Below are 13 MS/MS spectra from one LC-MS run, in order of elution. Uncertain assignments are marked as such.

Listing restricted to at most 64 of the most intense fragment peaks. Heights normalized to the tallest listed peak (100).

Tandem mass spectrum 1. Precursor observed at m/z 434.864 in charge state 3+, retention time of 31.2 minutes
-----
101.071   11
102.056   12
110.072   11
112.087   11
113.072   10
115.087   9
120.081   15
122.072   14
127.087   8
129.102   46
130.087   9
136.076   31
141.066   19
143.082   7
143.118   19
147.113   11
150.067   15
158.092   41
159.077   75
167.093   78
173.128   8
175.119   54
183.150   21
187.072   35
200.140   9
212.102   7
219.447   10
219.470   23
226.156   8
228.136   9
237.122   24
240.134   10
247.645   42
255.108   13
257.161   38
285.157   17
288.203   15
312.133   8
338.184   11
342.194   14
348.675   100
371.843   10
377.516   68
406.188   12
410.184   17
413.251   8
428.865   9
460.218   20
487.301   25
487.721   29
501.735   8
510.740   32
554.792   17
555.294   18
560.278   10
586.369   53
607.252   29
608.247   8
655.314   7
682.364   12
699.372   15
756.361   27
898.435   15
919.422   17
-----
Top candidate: D[+57.0215]RYDSDRYR
Assignment confidence: tentative, 60%
Alternative assignments: [+57.0215]-DRYDSDRYR - doubtful, 5%
Annotated peaks, taking the likeliest candidate:
| m/z | ion |
|---|---|
| 175.119 | y1 |
| 338.184 | y2 |
| 247.645 | y3++ |
| 348.675 | y5++ |
| 406.188 | y6++ |
| 487.721 | y7++ |
| 377.516 | y8+++ |
| 607.252 | b4 |
| 158.092 | y1-NH3 |
| 312.133 | b2-NH3 |
| 428.865 | parent-H2O+++ |
| 112.087 | imm. R-NH3 |
| 136.076 | imm. Y |

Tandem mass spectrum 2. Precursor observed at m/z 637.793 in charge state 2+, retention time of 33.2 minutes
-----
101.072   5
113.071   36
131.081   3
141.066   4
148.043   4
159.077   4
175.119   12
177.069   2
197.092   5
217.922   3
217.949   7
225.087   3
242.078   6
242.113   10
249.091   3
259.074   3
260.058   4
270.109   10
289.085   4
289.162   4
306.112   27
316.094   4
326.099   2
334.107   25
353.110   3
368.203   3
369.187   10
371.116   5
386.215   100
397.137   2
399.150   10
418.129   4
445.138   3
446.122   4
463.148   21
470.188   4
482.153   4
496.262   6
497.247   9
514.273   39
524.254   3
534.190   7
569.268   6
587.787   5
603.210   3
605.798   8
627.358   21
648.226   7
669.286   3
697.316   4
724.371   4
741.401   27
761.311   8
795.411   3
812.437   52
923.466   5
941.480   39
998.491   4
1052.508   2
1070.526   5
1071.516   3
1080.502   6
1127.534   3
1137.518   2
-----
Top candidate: [+57.0215]-M[+15.9949]EEANIQPNR
Assignment confidence: leaning, 65%
Alternative assignments: M[+15.9949]E[+57.0215]EANIQPNR - doubtful, 10%
Annotated peaks, taking the likeliest candidate:
| m/z | ion |
|---|---|
| 175.119 | y1 |
| 289.162 | y2 |
| 386.215 | y3 |
| 514.273 | y4 |
| 627.358 | y5 |
| 741.401 | y6 |
| 812.437 | y7 |
| 941.480 | y8 |
| 1070.526 | y9 |
| 334.107 | b2 |
| 463.148 | b3 |
| 534.190 | b4 |
| 648.226 | b5 |
| 761.311 | b6 |
| 368.203 | y3-H2O |
| 369.187 | y3-NH3 |
| 496.262 | y4-H2O |
| 497.247 | y4-NH3 |
| 724.371 | y6-NH3 |
| 795.411 | y7-NH3 |
| 923.466 | y8-H2O |
| 1052.508 | y9-H2O |
| 270.109 | b2-CH4SO |
| 316.094 | b2-H2O |
| 399.150 | b3-CH4SO |
| 445.138 | b3-H2O |
| 470.188 | b4-CH4SO |
| 697.316 | b6-CH4SO |
| 177.069 | a1 |
| 306.112 | a2 |
| 605.798 | parent-CH4SO++ |
| 101.072 | imm. Q |

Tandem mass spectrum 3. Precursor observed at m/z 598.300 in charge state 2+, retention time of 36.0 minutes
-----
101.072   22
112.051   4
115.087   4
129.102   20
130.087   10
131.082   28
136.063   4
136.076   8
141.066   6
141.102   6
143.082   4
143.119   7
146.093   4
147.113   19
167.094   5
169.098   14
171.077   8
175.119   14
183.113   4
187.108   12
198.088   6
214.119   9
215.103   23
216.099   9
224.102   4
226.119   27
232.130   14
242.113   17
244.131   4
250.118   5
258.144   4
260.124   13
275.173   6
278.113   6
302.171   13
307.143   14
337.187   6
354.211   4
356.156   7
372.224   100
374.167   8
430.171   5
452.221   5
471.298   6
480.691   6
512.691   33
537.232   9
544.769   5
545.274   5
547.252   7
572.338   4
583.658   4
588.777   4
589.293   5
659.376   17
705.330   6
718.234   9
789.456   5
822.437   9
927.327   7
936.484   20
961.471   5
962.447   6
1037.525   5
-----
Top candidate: [+57.0215]-TTNYSTVPQK
Assignment confidence: fairly confident, 85%
Modified residues: carbamidomethylation on the N-terminus; Monoisotopic mass: 1194.5881 Da; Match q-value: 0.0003; Taxon: Homo sapiens; Order not shown by the fragments: none
Annotated peaks:
| m/z | ion |
|---|---|
| 147.113 | y1 |
| 275.173 | y2 |
| 372.224 | y3 |
| 471.298 | y4 |
| 572.338 | y5 |
| 659.376 | y6 |
| 822.437 | y7 |
| 936.484 | y8 |
| 1037.525 | y9 |
| 260.124 | b2 |
| 374.167 | b3 |
| 537.232 | b4 |
| 129.102 | y1-H2O |
| 130.087 | y1-NH3 |
| 258.144 | y2-NH3 |
| 242.113 | b2-H2O |
| 356.156 | b3-H2O |
| 131.082 | a1 |
| 232.130 | a2 |
| 589.293 | parent-H2O++ |
| 198.088 | internal-TN-H2O |
| 216.099 | internal-TN |
| 226.119 | internal-PQ |
| 250.118 | internal-NY-CO |
| 278.113 | internal-NY |
| 101.072 | imm. Q |
| 136.076 | imm. Y |

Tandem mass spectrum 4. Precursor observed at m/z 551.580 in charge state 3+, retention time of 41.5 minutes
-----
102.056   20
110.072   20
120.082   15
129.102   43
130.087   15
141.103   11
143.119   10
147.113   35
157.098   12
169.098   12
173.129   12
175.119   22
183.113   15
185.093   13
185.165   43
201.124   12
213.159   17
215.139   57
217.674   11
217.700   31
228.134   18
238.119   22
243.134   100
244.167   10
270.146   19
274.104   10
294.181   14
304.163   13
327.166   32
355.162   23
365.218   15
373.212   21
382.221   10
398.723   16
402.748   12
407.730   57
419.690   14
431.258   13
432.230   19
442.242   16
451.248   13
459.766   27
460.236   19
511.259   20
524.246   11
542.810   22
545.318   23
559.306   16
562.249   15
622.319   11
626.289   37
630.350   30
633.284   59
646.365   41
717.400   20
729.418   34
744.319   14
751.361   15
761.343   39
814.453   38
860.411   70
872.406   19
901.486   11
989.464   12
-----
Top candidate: [+57.0215]-RPAEDM[+15.9949]EEEQAFK
Assignment confidence: doubtful, 35%
Annotated peaks:
| m/z | ion |
|---|---|
| 147.113 | y1 |
| 294.181 | y2 |
| 365.218 | y3 |
| 183.113 | y3++ |
| 622.319 | y5 |
| 751.361 | y6 |
| 382.221 | b3 |
| 511.259 | b4 |
| 626.289 | b5 |
| 129.102 | y1-H2O |
| 130.087 | y1-NH3 |
| 102.056 | imm. E |
| 120.082 | imm. F |

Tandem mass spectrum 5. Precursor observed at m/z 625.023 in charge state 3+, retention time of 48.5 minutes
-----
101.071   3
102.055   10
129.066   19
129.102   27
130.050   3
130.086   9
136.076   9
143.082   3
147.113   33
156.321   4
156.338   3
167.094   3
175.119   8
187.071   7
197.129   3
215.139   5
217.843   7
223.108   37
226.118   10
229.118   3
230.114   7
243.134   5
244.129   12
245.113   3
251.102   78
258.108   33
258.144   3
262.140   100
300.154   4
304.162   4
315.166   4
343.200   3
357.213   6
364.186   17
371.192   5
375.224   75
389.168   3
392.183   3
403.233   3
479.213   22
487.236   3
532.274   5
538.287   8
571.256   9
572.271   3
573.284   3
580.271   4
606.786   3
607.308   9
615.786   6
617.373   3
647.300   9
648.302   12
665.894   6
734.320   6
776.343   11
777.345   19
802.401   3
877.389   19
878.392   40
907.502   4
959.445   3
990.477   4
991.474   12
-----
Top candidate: VEE[+57.0215]KPPPAPSIATKPVR
Assignment confidence: doubtful, 25%
Annotated peaks:
| m/z | ion |
|---|---|
| 175.119 | y1 |
| 617.373 | y12++ |
| 665.894 | y13++ |
| 229.118 | b2 |
| 102.055 | imm. E |

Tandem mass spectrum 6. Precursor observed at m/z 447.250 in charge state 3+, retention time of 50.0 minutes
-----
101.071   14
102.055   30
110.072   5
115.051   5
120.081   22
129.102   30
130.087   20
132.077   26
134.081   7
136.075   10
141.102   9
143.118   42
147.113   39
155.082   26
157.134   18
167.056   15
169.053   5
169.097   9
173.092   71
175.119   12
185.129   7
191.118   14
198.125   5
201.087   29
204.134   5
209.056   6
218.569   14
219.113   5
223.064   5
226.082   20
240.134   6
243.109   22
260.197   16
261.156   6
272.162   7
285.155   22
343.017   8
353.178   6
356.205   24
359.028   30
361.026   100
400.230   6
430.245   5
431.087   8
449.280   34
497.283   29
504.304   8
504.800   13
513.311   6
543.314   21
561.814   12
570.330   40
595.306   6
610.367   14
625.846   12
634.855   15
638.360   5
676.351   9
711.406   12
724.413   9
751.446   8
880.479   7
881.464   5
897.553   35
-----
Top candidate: AENQPIRD[+57.0215]VLK
Assignment confidence: leaning, 70%
Annotated peaks:
| m/z | ion |
|---|---|
| 147.113 | y1 |
| 260.197 | y2 |
| 897.553 | y7 |
| 449.280 | y7++ |
| 513.311 | y8++ |
| 570.330 | y9++ |
| 634.855 | y10++ |
| 201.087 | b2 |
| 129.102 | y1-H2O |
| 130.087 | y1-NH3 |
| 504.304 | y8-H2O++ |
| 504.800 | y8-NH3++ |
| 561.814 | y9-NH3++ |
| 625.846 | y10-H2O++ |
| 173.092 | a2 |
| 638.360 | internal-PIRD[+57.0215]V |
| 751.446 | internal-PIRD[+57.0215]VL |
| 101.071 | imm. Q |
| 102.055 | imm. E |

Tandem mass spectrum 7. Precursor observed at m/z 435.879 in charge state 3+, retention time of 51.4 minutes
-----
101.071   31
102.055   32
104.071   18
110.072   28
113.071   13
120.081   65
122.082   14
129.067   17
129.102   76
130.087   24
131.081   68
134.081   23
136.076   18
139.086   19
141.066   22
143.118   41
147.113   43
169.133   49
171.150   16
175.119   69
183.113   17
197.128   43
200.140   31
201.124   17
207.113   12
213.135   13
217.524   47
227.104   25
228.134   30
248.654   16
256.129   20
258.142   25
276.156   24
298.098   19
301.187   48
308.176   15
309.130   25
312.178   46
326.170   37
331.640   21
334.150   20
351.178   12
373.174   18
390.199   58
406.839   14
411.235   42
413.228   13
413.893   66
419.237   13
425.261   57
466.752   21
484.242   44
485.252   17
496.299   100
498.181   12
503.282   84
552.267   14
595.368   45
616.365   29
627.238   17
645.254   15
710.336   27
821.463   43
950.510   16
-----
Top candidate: TC[+57.0215]H[+57.0215]SFIINEK
Assignment confidence: tentative, 55%
Alternative assignments: [+57.0215]-TC[+57.0215]HSFIINEK - doubtful, 15%
Annotated peaks, taking the likeliest candidate:
| m/z | ion |
|---|---|
| 147.113 | y1 |
| 276.156 | y2 |
| 390.199 | y3 |
| 503.282 | y4 |
| 616.365 | y5 |
| 129.102 | y1-H2O |
| 130.087 | y1-NH3 |
| 258.142 | y2-H2O |
| 373.174 | y3-NH3 |
| 102.055 | imm. E |
| 110.072 | imm. H |
| 120.081 | imm. F |

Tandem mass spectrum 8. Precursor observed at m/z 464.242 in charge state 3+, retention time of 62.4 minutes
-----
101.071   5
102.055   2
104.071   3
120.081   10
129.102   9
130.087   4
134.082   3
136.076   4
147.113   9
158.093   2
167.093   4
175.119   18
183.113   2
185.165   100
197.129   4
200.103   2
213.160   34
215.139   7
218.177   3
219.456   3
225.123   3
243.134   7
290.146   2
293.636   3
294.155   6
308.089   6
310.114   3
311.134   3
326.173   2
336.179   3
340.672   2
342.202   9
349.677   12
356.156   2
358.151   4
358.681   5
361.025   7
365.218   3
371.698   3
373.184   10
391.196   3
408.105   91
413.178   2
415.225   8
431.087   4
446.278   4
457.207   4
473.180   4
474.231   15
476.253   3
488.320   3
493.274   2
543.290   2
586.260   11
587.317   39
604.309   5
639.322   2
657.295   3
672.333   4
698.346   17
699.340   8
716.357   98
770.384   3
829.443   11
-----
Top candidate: LYH[+57.0215]DIAQQAFK
Assignment confidence: doubtful, 30%
Alternative assignments: LYHD[+57.0215]IAQQAFK - doubtful, 5%
Annotated peaks, taking the likeliest candidate:
| m/z | ion |
|---|---|
| 147.113 | y1 |
| 365.218 | y3 |
| 183.113 | y3++ |
| 493.274 | y4 |
| 639.322 | y10++ |
| 586.260 | b4 |
| 293.636 | b4++ |
| 699.340 | b5 |
| 770.384 | b6 |
| 129.102 | y1-H2O |
| 130.087 | y1-NH3 |
| 476.253 | y4-NH3 |
| 604.309 | y5-NH3 |
| 101.071 | imm. Q |
| 120.081 | imm. F |
| 136.076 | imm. Y |

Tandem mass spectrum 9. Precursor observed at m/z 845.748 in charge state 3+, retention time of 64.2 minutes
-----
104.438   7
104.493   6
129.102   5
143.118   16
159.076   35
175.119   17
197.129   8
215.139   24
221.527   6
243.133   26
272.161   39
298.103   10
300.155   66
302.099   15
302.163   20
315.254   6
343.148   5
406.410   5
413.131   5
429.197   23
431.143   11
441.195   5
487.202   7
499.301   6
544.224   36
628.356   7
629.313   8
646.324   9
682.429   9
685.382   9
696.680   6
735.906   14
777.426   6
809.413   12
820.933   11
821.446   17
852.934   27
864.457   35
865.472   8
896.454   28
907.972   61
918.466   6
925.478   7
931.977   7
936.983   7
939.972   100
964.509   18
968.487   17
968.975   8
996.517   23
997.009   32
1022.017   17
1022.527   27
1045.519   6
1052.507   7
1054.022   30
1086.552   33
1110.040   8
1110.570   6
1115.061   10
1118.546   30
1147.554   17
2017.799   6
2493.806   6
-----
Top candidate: [+57.0215]-LEEDISSSM[+15.9949]TNSTAASRPPVTLR
Assignment confidence: tentative, 45%
Alternative assignments: LE[+57.0215]EDISSSM[+15.9949]TNSTAASRPPVTLR - doubtful, 25%
Annotated peaks, taking the likeliest candidate:
| m/z | ion |
|---|---|
| 175.119 | y1 |
| 682.429 | y6 |
| 628.356 | y12++ |
| 685.382 | y13++ |
| 735.906 | y14++ |
| 809.413 | y15++ |
| 852.934 | y16++ |
| 896.454 | y17++ |
| 939.972 | y18++ |
| 996.517 | y19++ |
| 1054.022 | y20++ |
| 1118.546 | y21++ |
| 300.155 | b2 |
| 429.197 | b3 |
| 544.224 | b4 |
| 777.426 | y15-CH4SO++ |
| 820.933 | y16-CH4SO++ |
| 864.457 | y17-CH4SO++ |
| 907.972 | y18-CH4SO++ |
| 964.509 | y19-CH4SO++ |
| 1045.519 | y20-NH3++ |
| 1086.552 | y21-CH4SO++ |
| 1110.040 | y21-NH3++ |
| 143.118 | a1 |
| 272.161 | a2 |
| 159.076 | internal-AS |
| 197.129 | internal-PV |
| 215.139 | internal-TL |
| 487.202 | internal-EEDI |

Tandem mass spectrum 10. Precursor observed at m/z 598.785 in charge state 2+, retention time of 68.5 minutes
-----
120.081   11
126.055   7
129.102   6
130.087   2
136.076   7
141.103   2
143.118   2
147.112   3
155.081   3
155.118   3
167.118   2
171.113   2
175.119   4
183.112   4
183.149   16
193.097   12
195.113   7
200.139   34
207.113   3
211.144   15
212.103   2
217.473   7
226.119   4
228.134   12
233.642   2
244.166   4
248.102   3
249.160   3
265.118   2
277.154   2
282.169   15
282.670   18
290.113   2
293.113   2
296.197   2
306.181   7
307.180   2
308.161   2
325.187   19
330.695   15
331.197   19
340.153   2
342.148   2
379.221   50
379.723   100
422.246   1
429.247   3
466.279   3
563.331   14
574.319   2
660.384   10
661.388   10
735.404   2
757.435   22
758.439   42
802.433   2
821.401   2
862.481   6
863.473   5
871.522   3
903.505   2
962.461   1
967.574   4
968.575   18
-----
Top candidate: FSC[+57.0215]DIE[+57.0215]QLK
Assignment confidence: doubtful, 35%
Annotated peaks:
| m/z | ion |
|---|---|
| 147.112 | y1 |
| 574.319 | y4 |
| 802.433 | y6 |
| 962.461 | y7 |
| 129.102 | y1-H2O |
| 130.087 | y1-NH3 |
| 207.113 | a2 |
| 120.081 | imm. F |

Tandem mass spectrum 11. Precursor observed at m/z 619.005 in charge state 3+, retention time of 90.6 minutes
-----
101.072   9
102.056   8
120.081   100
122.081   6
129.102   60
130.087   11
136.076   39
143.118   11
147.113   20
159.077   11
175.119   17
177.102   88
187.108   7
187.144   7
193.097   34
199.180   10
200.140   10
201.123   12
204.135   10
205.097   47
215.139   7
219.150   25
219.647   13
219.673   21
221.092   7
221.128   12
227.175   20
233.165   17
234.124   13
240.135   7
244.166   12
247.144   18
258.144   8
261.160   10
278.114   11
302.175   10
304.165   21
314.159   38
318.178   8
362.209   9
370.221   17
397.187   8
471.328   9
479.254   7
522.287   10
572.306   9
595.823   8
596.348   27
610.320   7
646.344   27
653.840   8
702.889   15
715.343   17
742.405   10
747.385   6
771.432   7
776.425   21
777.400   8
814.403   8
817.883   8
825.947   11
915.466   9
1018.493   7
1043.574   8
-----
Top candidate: GFVFITFKE[+57.0215]EEPVKK
Assignment confidence: doubtful, 25%
Alternative assignments: GFVFITFKEE[+57.0215]EPVKK - doubtful, 25%; GFVFITFKEEE[+57.0215]PVKK - doubtful, 20%
Annotated peaks, taking the likeliest candidate:
| m/z | ion |
|---|---|
| 147.113 | y1 |
| 471.328 | y4 |
| 915.466 | y7 |
| 1043.574 | y8 |
| 522.287 | y8++ |
| 595.823 | y9++ |
| 646.344 | y10++ |
| 702.889 | y11++ |
| 776.425 | y12++ |
| 825.947 | y13++ |
| 205.097 | b2 |
| 304.165 | b3 |
| 129.102 | y1-H2O |
| 130.087 | y1-NH3 |
| 177.102 | a2 |
| 362.209 | internal-FIT |
| 102.056 | imm. E |
| 120.081 | imm. F |

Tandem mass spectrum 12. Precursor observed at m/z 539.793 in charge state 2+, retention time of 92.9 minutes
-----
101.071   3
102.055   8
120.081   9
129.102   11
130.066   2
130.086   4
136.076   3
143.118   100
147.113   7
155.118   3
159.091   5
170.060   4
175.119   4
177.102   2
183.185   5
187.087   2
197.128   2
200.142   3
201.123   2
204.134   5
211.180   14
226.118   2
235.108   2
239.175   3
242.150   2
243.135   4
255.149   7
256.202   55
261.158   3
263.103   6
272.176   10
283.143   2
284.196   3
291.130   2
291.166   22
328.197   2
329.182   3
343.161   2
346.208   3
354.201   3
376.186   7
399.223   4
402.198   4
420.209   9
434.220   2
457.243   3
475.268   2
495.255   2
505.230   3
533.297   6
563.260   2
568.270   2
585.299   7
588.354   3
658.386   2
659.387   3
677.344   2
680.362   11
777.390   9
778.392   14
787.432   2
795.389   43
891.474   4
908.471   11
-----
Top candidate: [+57.0215]-LIDFLESGK
Assignment confidence: fairly confident, 85%
Modified residues: carbamidomethylation on the N-terminus; Monoisotopic mass: 1077.5706 Da; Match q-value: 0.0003; Taxon: Homo sapiens; Order not shown by the fragments: none
Annotated peaks:
| m/z | ion |
|---|---|
| 147.113 | y1 |
| 204.134 | y2 |
| 291.166 | y3 |
| 420.209 | y4 |
| 533.297 | y5 |
| 680.362 | y6 |
| 795.389 | y7 |
| 908.471 | y8 |
| 284.196 | b2 |
| 399.223 | b3 |
| 129.102 | y1-H2O |
| 130.086 | y1-NH3 |
| 402.198 | y4-H2O |
| 143.118 | a1 |
| 256.202 | a2 |
| 235.108 | internal-DF-CO |
| 243.135 | internal-LE |
| 261.158 | internal-FL |
| 263.103 | internal-DF |
| 376.186 | internal-IDF |
| 505.230 | internal-DFLE |
| 102.055 | imm. E |
| 120.081 | imm. F |

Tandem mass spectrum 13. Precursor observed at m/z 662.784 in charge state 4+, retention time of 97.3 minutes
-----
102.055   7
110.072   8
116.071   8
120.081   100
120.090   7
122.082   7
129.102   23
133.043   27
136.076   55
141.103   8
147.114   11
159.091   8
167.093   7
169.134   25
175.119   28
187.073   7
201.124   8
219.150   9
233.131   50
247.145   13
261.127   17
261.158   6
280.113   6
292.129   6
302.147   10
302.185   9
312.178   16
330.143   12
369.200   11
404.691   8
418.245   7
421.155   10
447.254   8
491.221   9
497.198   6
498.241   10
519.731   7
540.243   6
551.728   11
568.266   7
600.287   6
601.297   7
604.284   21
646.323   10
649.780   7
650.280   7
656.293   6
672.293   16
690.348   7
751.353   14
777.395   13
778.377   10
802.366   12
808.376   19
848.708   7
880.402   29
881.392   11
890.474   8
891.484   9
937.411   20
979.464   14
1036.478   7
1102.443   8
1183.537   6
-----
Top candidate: M[+15.9949]ITEHTSNDPYC[+57.0215]FVEFYEH[+57.0215]R
Assignment confidence: doubtful, 20%
Alternative assignments: M[+15.9949]ITEHTSNDPYC[+57.0215]FVEFYE[+57.0215]HR - doubtful, 20%; M[+15.9949]ITEHTSNDPYC[+57.0215]FVE[+57.0215]FYEHR - doubtful, 10%; M[+15.9949]ITEH[+57.0215]TSNDPYC[+57.0215]FVEFYEHR - doubtful, 10%
Annotated peaks, taking the likeliest candidate:
| m/z | ion |
|---|---|
| 175.119 | y1 |
| 369.200 | y2 |
| 498.241 | y3 |
| 808.376 | y5 |
| 404.691 | y5++ |
| 937.411 | y6 |
| 1036.478 | y7 |
| 1183.537 | y8 |
| 672.293 | y9++ |
| 802.366 | y11++ |
| 261.127 | b2 |
| 491.221 | b4 |
| 233.131 | a2 |
| 219.150 | internal-FV-CO |
| 247.145 | internal-FV |
| 421.155 | internal-PYC[+57.0215] |
| 102.055 | imm. E |
| 110.072 | imm. H |
| 120.081 | imm. F |
| 133.043 | imm. C(cam) |
| 136.076 | imm. Y |

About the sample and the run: The sample under study is from Homo sapiens. The study maps RNA-binding proteins (the RBPome) of primary T helper cells by UV crosslinking followed by oligo-dT RNA interactome capture and orthogonal organic phase separation. This human RNA interactome capture subset compares UV-crosslinked with non-crosslinked CD4+ T cell blasts cultured under TH0 conditions from separate donors, plus one induced regulatory T cell sample. Recorded for this sample: material: CD4+ T helper cells (TH0 culture); treatment: UV crosslinking; extract: oligo-dT RNA interactome capture eluate, RNase treated. Protease used: trypsin. Which instrument and fragmentation? Q Exactive HF and HCD.